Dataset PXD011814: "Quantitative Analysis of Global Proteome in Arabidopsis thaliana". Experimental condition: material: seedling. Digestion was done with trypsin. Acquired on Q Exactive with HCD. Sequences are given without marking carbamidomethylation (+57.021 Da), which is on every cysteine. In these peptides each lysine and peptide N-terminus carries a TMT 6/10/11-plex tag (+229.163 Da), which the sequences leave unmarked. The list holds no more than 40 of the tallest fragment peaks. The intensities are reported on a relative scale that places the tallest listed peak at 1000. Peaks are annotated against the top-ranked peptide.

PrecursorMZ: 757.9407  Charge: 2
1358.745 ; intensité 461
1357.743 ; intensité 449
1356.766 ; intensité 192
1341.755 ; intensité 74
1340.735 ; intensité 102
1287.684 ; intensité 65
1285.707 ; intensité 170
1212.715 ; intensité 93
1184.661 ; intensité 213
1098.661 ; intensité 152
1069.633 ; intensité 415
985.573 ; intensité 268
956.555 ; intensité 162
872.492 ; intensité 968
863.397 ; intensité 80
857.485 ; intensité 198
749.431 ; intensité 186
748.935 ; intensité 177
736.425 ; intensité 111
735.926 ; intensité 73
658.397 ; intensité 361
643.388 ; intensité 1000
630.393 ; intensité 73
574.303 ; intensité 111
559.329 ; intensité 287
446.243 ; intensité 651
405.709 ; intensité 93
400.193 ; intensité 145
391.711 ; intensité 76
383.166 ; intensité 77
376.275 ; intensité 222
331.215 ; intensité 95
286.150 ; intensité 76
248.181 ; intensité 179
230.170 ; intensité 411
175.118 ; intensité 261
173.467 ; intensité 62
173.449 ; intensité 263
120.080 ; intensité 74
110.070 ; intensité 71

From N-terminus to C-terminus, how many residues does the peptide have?
11 residues long.

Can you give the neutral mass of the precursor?
Computed: 1513.867 Da. Method: (m/z − 1.00728) × 2.

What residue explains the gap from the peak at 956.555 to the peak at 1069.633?
Here the gap is 113.078, a match for leucine or isoleucine (L/I) with its residue mass of 113.084.

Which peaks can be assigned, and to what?
175.118: y1 +R
643.388: y5
857.485: y7 +VD
956.555: y8 +V
1069.633: y9 +L
1184.661: y10 +D
331.215: b1 +T
446.243: b2 +D
559.329: b3 +L
658.397: b4 +V
872.492: b6 +VD
985.573: b7 +L
1098.661: b8 +L
1212.715: b9 +N
286.150: y2-17
400.193: y3-17
748.935: p-18^2+
749.431: p-17^2+
230.170: whole tag

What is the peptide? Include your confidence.
* TDLVVDLLNQR (confidence 0.99)

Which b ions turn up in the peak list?
b1, b2, b3, b4, b6, b7, b8 and b9.

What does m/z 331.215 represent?
It is b1 at m/z 331.215: the first residue (T), charge 1+.